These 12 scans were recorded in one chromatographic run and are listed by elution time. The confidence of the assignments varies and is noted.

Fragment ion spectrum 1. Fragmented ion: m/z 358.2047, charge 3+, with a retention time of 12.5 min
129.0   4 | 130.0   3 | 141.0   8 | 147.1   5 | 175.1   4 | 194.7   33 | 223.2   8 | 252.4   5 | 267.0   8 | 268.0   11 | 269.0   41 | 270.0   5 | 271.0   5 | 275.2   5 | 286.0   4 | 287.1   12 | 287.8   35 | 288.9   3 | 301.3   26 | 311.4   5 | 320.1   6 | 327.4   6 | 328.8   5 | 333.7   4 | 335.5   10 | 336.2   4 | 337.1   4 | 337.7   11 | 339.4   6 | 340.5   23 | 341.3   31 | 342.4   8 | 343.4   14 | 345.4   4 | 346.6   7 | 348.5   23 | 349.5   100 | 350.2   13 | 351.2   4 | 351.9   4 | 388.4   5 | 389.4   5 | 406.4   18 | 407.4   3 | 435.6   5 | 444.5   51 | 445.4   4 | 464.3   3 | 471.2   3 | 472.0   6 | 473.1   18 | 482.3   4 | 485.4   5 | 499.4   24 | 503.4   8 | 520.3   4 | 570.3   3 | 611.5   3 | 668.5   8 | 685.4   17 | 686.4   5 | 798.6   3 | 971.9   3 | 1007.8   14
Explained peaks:
y1: 147.1
y2: 275.2
y3: 388.4
y3^2+: 194.7
y4: 503.4
y4^2+: 252.4
y5^2+: 287.8
y8^2+: 444.5
b4: 499.4
b5: 570.3
b6: 685.4
b7: 798.6
b6^2+ or y6-H2O^2+: 343.4
b6 isotope: 686.4
First choice: [+57.0215]-KPSEADIKK (medium) / K[+57.0215]PSEADIKK (very low)
Localization is not certain.

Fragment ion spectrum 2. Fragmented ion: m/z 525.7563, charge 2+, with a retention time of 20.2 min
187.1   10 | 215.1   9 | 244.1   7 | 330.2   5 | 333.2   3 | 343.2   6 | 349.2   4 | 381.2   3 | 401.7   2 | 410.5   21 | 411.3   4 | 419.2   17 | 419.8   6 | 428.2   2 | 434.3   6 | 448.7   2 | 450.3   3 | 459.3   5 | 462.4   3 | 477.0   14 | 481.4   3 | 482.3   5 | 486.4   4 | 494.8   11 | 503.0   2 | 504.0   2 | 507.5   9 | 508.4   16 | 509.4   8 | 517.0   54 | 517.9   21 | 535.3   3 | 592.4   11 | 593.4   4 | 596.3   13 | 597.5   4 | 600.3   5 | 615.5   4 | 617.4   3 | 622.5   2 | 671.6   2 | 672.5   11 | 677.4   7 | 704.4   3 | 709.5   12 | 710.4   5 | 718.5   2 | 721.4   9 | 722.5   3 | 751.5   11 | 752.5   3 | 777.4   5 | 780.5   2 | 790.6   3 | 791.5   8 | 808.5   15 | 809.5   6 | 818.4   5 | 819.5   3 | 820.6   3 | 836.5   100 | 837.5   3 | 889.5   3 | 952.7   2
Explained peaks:
y3: 333.2
y4: 434.3
y5: 535.3
y6: 592.4
y7: 721.4
y8: 836.5
b2: 215.1
b3: 330.2
b4: 459.3
b6: 617.4
b7: 718.5
y7-NH3: 704.4
y8-H2O: 818.4
a2: 187.1
a8: 777.4
precursor-H2O^2+: 517.0
y6 isotope: 593.4
y7 isotope: 722.5
y8 isotope: 837.5
First choice: TLDEGTTSAR (high)
Elemental formula: C41H71N13O19
Share of listed intensity explained: 45%
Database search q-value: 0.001
Source protein: Glycerol kinase (glpK, Q6MTY7)
Location: 10-19

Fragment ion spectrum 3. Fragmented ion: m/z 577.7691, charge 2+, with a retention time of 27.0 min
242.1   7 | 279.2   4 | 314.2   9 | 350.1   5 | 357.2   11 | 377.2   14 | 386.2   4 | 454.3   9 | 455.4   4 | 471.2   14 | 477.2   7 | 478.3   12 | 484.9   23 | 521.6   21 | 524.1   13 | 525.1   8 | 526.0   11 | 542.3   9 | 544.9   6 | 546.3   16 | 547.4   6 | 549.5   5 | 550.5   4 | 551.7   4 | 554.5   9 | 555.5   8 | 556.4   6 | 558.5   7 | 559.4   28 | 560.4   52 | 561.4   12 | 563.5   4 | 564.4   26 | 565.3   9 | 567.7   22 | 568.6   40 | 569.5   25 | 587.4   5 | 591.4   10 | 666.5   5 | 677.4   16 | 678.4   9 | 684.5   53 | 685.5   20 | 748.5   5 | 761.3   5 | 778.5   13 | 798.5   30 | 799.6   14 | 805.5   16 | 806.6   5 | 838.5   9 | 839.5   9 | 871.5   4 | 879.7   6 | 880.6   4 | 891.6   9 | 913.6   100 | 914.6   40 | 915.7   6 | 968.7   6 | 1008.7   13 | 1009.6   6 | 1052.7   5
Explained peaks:
y4: 477.2
y5: 564.4
y6: 677.4
y7: 748.5
y8: 805.5
y9: 968.7
y9^2+: 484.9
y10^2+: 549.5
b3: 350.1
b5: 478.3
b6: 591.4
y5-H2O: 546.3
a6: 563.5
precursor-H2O^2+: 568.6
y5 isotope: 565.3
y8 isotope: 806.6
First choice: GEYGAISNSQ[+0.9840]K (low) / GEYGAISN[+0.9840]SQK (low)
Localization is not certain.
Source protein: Lipoprotein (TS59_0548, A0AAE2JSU1)
Location: 377-387

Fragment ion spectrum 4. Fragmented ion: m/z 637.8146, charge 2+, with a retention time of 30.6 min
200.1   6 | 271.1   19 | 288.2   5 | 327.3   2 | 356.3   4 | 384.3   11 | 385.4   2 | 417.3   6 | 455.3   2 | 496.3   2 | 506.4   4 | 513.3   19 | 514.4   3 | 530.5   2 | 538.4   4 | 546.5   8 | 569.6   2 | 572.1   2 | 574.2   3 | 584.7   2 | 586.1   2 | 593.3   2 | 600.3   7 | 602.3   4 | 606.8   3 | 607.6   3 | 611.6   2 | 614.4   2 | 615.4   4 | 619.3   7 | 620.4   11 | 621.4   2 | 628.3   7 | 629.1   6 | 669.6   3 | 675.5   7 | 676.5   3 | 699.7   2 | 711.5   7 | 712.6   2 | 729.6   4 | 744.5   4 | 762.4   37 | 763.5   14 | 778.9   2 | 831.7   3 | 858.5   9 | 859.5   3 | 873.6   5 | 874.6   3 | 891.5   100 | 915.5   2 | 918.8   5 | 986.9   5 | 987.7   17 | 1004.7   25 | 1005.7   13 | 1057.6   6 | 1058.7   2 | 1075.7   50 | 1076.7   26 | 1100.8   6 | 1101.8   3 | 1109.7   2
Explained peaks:
y2: 288.2
y3: 417.3
y4: 546.5
y5: 675.5
y6: 762.4
y7: 891.5
y8: 1004.7
y9: 1075.7
y9^2+: 538.4
b2: 200.1
b3: 271.1
b4: 384.3
b5: 513.3
b6: 600.3
b8: 858.5
b10: 1100.8
y6-H2O: 744.5
y7-H2O: 873.6
y9-H2O: 1057.6
b7-H2O: 711.5
a4: 356.3
b9 or y8-NH3: 987.7
b4 isotope: 385.4
b5 isotope: 514.4
y5 isotope: 676.5
b7-H2O isotope: 712.6
y6 isotope: 763.5
b8 isotope: 859.5
y8 isotope: 1005.7
y9 isotope: 1076.7
b10 isotope: 1101.8
First choice: [+57.0215]-AAAIESEEELR (medium)

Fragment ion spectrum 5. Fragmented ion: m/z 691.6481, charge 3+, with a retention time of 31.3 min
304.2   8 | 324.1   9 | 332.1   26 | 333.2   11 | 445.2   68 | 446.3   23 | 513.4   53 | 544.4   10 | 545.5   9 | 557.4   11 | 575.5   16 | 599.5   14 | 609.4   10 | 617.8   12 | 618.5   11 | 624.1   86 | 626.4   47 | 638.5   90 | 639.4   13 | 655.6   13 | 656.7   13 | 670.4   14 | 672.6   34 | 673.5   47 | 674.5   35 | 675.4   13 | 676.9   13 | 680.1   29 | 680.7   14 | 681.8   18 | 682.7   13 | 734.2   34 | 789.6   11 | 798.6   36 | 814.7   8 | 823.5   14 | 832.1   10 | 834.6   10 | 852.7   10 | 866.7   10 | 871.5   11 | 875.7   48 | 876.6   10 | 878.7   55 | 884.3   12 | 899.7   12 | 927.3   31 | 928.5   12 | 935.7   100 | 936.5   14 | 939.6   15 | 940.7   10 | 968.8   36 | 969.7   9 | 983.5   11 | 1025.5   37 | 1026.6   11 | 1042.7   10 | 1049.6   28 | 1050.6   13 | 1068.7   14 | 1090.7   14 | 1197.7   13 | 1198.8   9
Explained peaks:
y7: 927.3
y8: 1090.7
y13^2+: 832.1
y14^2+: 875.7
y15^2+: 968.8
b2: 324.1
b7: 884.3
b8: 983.5
b11^2+: 681.8
b13^2+: 814.7
y4-NH3: 557.4
y7 isotope: 928.5
First choice: HWSSEQEVYDTHQIE[+57.0215]K (low) / HWSSEQEVYDTHQIEK[+57.0215] (very low) / HWSSEQEVYDTH[+57.0215]QIEK (very low)
Localization is not certain.

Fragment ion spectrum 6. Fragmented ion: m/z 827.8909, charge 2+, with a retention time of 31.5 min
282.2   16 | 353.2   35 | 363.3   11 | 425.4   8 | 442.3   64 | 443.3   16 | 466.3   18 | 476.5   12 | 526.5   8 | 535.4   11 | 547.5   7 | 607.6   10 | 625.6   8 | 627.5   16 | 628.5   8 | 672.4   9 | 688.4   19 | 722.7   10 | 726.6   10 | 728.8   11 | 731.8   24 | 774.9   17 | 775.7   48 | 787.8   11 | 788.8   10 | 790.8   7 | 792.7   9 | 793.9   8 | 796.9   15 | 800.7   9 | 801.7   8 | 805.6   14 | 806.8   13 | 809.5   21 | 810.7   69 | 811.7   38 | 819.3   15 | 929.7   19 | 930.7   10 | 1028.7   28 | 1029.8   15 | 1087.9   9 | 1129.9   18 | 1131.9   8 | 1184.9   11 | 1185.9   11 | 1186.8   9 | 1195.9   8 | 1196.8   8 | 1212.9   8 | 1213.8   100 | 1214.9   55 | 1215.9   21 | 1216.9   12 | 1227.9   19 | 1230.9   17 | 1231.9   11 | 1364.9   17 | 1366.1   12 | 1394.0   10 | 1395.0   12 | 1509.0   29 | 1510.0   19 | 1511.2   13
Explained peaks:
y4: 526.5
y5: 627.5
y6: 726.6
y10: 1213.8
b3: 442.3
b6: 800.7
b7: 929.7
b8: 1028.7
b9: 1129.9
b10: 1230.9
b11: 1394.0
b12: 1509.0
y10-H2O: 1195.9
b10-H2O: 1212.9
y3 or b3-NH3: 425.4
precursor-H2O^2+: 819.3
b3 isotope: 443.3
y5 isotope: 628.5
b7 isotope: 930.7
b8 isotope: 1029.8
y10 isotope: 1214.9
b10 isotope: 1231.9
b12 isotope: 1510.0
First choice: [+57.0215]-RLDPTC[+57.0215]EVTTYDK (low) / RLD[+57.0215]PTC[+57.0215]EVTTYDK (very low)
Localization is not certain.

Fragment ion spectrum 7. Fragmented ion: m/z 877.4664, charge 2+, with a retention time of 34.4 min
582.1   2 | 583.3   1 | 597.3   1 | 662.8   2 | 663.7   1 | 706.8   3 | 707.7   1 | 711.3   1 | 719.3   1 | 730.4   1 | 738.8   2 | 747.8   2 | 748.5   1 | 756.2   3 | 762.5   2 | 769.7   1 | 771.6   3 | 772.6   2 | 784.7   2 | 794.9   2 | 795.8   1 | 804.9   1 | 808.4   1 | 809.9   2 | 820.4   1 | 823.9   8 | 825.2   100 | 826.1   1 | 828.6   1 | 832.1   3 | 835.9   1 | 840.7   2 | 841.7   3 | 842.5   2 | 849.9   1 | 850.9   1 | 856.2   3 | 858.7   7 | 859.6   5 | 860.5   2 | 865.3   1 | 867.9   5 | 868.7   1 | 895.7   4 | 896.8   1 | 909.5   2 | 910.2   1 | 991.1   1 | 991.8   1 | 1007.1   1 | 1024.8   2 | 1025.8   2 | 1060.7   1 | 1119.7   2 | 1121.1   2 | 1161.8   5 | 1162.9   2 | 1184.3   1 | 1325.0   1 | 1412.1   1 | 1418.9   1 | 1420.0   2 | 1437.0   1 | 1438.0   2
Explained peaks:
y9: 895.7
y10: 1024.8
y11: 1161.8
y13^2+: 706.8
y14^2+: 756.2
b7: 858.7
y9 isotope: 896.8
y10 isotope: 1025.8
y11 isotope: 1162.9
First choice: EIVSYHESGHALIGLK isolated at M+1 (high)
Elemental formula: C79H125N21O24
Share of listed intensity explained: 13%
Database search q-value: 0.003
Source protein: ATP-dependent zinc metalloprotease FtsH (ftsH, A0AAE2EIY8)
Location: 425-440

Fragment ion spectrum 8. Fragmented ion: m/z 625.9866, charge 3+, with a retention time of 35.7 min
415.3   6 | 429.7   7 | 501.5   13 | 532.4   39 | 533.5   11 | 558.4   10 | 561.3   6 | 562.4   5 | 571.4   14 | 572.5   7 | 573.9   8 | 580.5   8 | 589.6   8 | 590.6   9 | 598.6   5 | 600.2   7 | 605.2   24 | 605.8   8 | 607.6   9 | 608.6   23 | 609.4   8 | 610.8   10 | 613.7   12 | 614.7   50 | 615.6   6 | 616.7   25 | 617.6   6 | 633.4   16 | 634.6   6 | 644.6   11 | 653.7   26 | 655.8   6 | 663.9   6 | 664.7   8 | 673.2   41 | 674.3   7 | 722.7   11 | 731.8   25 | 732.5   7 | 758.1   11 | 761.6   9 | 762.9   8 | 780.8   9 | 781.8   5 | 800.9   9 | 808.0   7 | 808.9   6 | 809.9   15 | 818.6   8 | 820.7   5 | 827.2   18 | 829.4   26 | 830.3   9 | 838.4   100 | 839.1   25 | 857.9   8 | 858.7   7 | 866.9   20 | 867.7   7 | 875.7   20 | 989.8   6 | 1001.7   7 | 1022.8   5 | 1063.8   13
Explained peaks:
y4: 532.4
y5: 633.4
y6: 761.6
y7: 818.6
y8: 875.7
y11^2+: 605.2
y12^2+: 653.7
y13^2+: 731.8
y15^2+: 809.9
y16^2+: 838.4
y17^2+: 866.9
b5: 415.3
b6: 571.4
b10: 1001.7
b10^2+: 501.5
b12^2+: 558.4
b14^2+: 673.2
y4 isotope: 533.5
b6 isotope: 572.5
y5 isotope: 634.6
First choice: [+57.0215]-SGGGVRPGFEGGQTPLFR (medium)

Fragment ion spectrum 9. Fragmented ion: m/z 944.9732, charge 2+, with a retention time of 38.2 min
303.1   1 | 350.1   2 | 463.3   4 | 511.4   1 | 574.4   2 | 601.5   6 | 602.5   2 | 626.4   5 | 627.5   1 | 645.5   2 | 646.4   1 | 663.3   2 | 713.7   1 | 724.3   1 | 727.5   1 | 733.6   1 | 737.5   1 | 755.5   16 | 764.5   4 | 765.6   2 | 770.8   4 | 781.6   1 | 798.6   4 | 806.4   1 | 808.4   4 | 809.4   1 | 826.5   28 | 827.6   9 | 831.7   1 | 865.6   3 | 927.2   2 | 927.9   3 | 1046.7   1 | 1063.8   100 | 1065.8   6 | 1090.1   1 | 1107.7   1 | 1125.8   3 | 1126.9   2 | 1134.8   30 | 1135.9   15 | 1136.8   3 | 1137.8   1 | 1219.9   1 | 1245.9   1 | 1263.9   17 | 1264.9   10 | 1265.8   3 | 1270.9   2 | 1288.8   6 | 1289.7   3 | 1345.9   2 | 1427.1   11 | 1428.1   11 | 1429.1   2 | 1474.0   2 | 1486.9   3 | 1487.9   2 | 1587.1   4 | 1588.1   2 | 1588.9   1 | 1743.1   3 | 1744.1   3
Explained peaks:
y6: 601.5
y7: 764.5
y8: 865.6
y10: 1063.8
y11: 1134.8
y12: 1263.9
y13: 1427.1
y14^2+: 770.8
b3: 350.1
b4: 463.3
b5: 626.4
b6: 755.5
b7: 826.5
b10: 1125.8
b11: 1288.8
b13: 1474.0
b14: 1587.1
b16: 1743.1
b7-H2O: 808.4
b11-H2O: 1270.9
a7: 798.6
y6 isotope: 602.5
b5 isotope: 627.5
y7 isotope: 765.6
b7-H2O isotope: 809.4
b7 isotope: 827.6
b10 isotope: 1126.9
y11 isotope: 1135.9
y12 isotope: 1264.9
b11 isotope: 1289.7
y13 isotope: 1428.1
b14 isotope: 1588.1
b16 isotope: 1744.1
First choice: DYALYEAPTTYGQIGVK (high)
Elemental formula: C87H129N19O28
Share of listed intensity explained: 86%
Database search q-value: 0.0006
Source protein: Small ribosomal subunit protein uS3 (rpsC, Q6MSN1)
Location: 186-202

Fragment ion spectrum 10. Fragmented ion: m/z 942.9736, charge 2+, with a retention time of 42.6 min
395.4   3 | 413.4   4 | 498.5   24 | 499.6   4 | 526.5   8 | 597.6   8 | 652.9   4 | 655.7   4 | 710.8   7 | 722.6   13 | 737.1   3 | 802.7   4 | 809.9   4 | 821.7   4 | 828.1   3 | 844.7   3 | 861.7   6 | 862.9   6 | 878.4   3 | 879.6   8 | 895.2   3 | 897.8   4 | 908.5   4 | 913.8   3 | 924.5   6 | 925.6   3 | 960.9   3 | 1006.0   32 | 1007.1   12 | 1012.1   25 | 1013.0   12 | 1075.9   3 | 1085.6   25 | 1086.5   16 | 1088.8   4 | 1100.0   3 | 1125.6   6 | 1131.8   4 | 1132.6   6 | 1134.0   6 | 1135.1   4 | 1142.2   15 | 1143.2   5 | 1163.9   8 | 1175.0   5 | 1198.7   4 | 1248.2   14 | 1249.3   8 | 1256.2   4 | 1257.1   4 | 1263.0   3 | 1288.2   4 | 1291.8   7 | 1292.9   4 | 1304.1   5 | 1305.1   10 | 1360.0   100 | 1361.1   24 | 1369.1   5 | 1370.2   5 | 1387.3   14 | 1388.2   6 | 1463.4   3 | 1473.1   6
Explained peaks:
y5: 722.6
y6: 821.7
y8: 1100.0
y9: 1263.0
y10: 1360.0
y11: 1473.1
y11^2+: 737.1
b4: 413.4
b5: 526.5
b10: 1163.9
b4-H2O: 395.4
a5: 498.5
y10 isotope: 1361.1
First choice: LGLEIPYYDVPYWEK (low)

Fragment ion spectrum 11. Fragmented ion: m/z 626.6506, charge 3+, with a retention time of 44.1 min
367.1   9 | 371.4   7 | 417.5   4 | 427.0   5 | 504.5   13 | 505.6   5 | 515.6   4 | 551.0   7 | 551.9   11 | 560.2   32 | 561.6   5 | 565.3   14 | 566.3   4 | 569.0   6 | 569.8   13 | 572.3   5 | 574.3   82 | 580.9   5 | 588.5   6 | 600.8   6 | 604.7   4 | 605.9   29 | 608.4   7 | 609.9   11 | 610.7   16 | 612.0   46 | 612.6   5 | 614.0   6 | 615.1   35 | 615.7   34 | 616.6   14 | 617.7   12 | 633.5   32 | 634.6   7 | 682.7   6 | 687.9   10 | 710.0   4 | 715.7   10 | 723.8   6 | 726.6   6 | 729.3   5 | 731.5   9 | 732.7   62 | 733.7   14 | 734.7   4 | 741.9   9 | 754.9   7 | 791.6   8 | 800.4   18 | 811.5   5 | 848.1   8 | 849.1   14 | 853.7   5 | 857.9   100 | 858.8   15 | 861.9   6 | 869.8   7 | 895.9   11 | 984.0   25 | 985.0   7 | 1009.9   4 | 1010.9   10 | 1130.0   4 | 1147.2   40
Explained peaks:
y3: 417.5
y4: 504.5
y5: 633.5
y6: 732.7
y6^2+: 367.1
y7: 895.9
y8: 1009.9
y11^2+: 682.7
y15^2+: 861.9
b6: 515.6
b8: 741.9
b9: 869.8
b10: 984.0
b11^2+: 574.3
b14^2+: 731.5
b7-H2O: 610.7
y5 isotope: 634.6
y6 isotope: 733.7
b10 isotope: 985.0
First choice: VGTIGSIIQNYVESHNF (high)
Elemental formula: C84H128N22O27
Share of listed intensity explained: 35%
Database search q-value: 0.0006
Source protein: Methionine aminopeptidase (map, A0AAE2EIU4)
Location: 144-160

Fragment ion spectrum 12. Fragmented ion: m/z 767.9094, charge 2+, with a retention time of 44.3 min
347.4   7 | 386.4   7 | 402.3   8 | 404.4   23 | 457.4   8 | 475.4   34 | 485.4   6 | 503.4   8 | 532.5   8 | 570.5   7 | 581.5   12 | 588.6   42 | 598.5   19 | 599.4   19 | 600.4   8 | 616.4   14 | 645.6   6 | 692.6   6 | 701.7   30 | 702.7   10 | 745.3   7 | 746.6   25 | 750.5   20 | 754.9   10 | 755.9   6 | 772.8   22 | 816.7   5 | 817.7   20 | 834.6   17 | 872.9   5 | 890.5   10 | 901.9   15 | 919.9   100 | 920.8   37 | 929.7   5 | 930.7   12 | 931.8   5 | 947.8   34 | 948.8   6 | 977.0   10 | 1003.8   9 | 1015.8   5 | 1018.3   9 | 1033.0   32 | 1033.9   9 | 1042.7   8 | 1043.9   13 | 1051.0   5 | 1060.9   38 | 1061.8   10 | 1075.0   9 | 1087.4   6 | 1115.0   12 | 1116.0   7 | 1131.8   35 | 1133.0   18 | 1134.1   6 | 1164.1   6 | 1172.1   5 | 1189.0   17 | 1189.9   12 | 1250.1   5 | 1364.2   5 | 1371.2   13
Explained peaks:
y3: 347.4
y4: 404.4
y5: 475.4
y6: 588.6
y7: 701.7
y8: 772.8
y9: 919.9
y10: 1033.0
b4: 402.3
b5: 503.4
b6: 616.4
b8: 834.6
b9: 947.8
b10: 1060.9
b11: 1131.8
b12: 1189.0
y4-H2O: 386.4
y6-H2O: 570.5
y9-H2O: 901.9
y10-NH3: 1015.8
b5-H2O: 485.4
b6-H2O: 598.5
b8-H2O: 816.7
b9-H2O: 929.7
b10-H2O: 1042.7
y7 isotope: 702.7
y9 isotope: 920.8
b9 isotope: 948.8
y10 isotope: 1033.9
b10 isotope: 1061.8
b11 isotope: 1133.0
b12 isotope: 1189.9
First choice: [+57.0215]-GGDDTLFALIAGTVK (medium)

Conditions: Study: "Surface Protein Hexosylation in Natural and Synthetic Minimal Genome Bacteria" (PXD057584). Organisms in this study: Mycoplasmoides genitalium G37 and Mycoplasma mycoides subsp. capri str. GM12. The study tests whether the surface protein hexosylation system, which uses hexoses cleaved from exogenous oligosaccharides, is conserved in minimal-genome mycoplasmas, including the synthetic minimal bacterium JCVI-Syn3A. Membrane-enriched proteins were digested and analysed by LC-MS/MS to find hexosylated peptides and sites. Recorded for this sample: strain: JCVI-Syn3A; material: membrane-enriched cell fraction; genotype: synthetic minimal genome; medium: SP4 medium with 3 mg/mL maltose; time: stationary phase; extract: trypsin/Lys-C digest, C18 cleanup. Cleavage enzyme: trypsin. Acquisition instrument: LTQ Orbitrap Velos Pro. Fragment m/z values are accurate only to about 0.5.